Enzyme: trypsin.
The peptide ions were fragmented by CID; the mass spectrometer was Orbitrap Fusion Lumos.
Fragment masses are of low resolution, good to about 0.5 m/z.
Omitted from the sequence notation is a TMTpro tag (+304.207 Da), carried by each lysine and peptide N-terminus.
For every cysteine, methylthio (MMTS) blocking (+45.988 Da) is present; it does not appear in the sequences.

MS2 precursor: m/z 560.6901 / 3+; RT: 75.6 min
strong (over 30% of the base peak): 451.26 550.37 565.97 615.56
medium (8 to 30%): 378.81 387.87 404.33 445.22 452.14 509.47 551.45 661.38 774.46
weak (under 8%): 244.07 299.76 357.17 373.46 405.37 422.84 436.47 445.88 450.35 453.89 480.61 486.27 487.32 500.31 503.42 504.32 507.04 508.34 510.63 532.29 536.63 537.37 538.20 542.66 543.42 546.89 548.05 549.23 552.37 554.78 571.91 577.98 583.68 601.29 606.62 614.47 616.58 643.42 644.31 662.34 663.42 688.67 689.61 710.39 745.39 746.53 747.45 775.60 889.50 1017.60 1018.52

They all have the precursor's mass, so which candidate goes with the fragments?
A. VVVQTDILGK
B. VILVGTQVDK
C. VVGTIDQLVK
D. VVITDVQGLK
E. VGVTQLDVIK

Best fit: C

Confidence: 99%
Matched peaks: y(1) 451.26; y(2) 550.37; y(3) 663.42; y(5) 2+ 453.89; b(1) 404.33; b(2) 503.42; b(4) 661.38; b(5) 774.46; b(5) 2+ 387.87; b(6) 889.50; b(7) 1017.60; b(7) 2+ 509.47; b(8) 2+ 565.97; b(9) 2+ 615.56; b(4)-H2O 643.42; b(5)-H2O 2+ 378.81; b(7)-H2O 2+ 500.31; b(1) 13C 405.37; y(1) 13C 452.14; y(2) 13C 551.45; b(4) 13C 662.34; b(5) 13C 775.60; b(7) 13C 1018.52